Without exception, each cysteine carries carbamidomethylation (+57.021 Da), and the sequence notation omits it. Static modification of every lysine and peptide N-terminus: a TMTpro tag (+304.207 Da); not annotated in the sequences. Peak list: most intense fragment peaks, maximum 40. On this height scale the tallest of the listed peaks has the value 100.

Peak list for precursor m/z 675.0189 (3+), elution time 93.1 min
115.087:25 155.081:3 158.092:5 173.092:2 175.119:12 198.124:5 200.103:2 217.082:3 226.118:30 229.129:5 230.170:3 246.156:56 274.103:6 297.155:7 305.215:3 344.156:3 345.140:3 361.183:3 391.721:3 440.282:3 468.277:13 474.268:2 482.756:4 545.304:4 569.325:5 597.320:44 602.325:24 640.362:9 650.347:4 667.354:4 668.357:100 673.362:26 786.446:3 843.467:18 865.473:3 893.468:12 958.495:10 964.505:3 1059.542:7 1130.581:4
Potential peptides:
1. YEAPQATDGLAGALDAR 0.99
Modifications: only the fixed ones
Molecular formula: C81[13C]7H140N22[15N]2O30
Calculated monoisotopic mass: 2022.0343 Da
Precursor error: +0.3 ppm
Explained intensity: 92%
Backbone bonds with an ion: 15 of 16
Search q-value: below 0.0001
Protein: Target of Myb1 membrane trafficking protein (TOM1, O60784)
Observed mass: 2022.035 Da
Assigned peaks: y1 175.119, y2 246.156, y3 361.183, y4 474.268, y5 545.304, y6 602.325, y7 673.362, y8 786.446, y9 843.467, y10 958.495, y11 1059.542, y12 1130.581, b1 468.277, b2 597.320, b3 668.357, b5 893.468, b6 964.505, y1-NH3 158.092, y2-NH3 229.129, y3-NH3 344.156, b3-H2O 650.347, a1 440.282, a2 569.325, a3 640.362, a5 865.473, int(AT-H2O) 155.081, int(AT) 173.092, int(PQ-CO) 198.124, int(QA) 200.103, int(TD) 217.082, int(PQ) 226.118, int(TDG) 274.103, int(APQ) 297.155, int(ATDG) 345.140, whole tag 305.215

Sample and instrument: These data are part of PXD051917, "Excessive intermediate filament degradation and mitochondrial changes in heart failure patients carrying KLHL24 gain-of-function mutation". The sample comes from Homo sapiens. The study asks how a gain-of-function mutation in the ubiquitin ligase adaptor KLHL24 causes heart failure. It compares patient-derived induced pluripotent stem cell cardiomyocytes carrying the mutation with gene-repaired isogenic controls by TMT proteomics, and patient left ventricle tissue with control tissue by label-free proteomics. The proteins were cleaved with trypsin. Spectra were acquired by HCD fragmentation; the instrument was Orbitrap Exploris 480.